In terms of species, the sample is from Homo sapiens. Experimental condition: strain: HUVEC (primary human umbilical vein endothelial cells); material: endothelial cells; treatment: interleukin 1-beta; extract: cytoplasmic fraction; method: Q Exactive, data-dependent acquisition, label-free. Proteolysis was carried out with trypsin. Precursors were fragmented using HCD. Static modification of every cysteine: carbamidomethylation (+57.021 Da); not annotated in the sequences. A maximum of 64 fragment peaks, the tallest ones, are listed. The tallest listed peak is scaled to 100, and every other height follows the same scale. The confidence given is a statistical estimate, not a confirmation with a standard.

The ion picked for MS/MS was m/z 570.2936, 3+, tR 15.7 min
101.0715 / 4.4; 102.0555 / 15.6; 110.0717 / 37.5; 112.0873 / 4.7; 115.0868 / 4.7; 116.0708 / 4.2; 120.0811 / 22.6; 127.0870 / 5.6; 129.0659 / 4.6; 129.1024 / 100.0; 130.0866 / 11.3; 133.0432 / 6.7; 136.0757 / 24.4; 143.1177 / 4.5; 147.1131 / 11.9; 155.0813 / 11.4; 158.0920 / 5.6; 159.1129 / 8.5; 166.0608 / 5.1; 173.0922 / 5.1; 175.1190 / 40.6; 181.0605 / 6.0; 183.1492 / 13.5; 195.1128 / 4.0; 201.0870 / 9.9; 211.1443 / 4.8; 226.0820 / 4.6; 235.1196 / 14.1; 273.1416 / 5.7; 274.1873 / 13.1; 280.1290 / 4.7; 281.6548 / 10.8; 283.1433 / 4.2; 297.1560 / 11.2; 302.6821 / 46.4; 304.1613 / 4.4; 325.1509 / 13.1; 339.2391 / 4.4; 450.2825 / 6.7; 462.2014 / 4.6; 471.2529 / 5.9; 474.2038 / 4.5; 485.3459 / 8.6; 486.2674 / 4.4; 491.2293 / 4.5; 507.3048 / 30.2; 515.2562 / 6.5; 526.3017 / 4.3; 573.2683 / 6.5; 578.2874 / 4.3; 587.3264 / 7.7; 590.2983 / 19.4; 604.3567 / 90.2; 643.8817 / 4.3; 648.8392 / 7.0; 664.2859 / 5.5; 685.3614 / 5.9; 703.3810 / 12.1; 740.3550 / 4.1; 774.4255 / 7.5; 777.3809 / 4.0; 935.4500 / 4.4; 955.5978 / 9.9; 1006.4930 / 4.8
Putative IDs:
1) KTM[+15.9949]NVLAESDPGFKR (prob. 0.99)
Modified residues: oxidation on M3 | Molecular formula: C73H121N21O24S | Theoretical neutral mass: 1707.8614 Da | Explained intensity: 47% | Order not fixed by the main ion series: K1-N4, E8-D10, F13-K14
Peak labels: 102.0555 Imm-E, 112.0873 Imm-R-NH3, 120.0811 Imm-F, 127.0870 internal-PG-CO, 155.0813 internal-PG, 158.0920 y(1)-NH3, 173.0922 internal-AE-CO, 175.1190 y(1), 201.0870 internal-AE, 302.6821 y(5)(2+), 450.2825 y(3), 462.2014 internal-TM[+15.9949]NV, 474.2038 b(4)-NH3, 491.2293 b(4), 507.3048 y(4), 526.3017 b(5)-CH4SO, 573.2683 b(5)-NH3, 587.3264 y(5)-NH3, 590.2983 b(5), 604.3567 y(5), 703.3810 b(6), 774.4255 b(7), 935.4500 y(8), 1006.4930 y(9)